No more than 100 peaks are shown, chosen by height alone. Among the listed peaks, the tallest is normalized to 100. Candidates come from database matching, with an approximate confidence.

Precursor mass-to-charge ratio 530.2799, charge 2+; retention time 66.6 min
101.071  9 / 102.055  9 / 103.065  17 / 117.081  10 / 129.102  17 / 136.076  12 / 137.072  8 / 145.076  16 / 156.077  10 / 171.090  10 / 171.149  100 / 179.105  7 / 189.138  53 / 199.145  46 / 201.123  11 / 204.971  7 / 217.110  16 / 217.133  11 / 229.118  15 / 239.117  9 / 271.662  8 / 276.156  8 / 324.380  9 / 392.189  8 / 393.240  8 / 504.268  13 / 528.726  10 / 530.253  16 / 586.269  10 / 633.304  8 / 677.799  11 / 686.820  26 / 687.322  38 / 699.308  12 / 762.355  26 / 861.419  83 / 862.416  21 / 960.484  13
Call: VVVEEVEEK
How sure: 99%
Competing matches: -
Formula: C46H78N10O18; Calculated mass: 1058.5496 Da; Error: -4.1 ppm; Explained intensity: 51%; From protein: Uncharacterized protein (LOC112293580, A0A2K1L374); Location: 200-208; Organism: Physcomitrium patens
Fragment ions:
- Imm-E, 102.06
- y1-18, 129.10
- a2, 171.15
- b2, 199.15
- internal-VE-28, 201.12
- internal-VE, 229.12
- y2, 276.16
- y4, 504.27
- y5, 633.30
- y6, 762.36
- y7, 861.42
- y7 isotope, 862.42
- y8, 960.48

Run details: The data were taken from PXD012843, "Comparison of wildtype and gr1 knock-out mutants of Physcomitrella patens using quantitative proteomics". Sample: Physcomitrium patens. The proteins had been digested by trypsin. Which instrument and fragmentation? Q Exactive and HCD.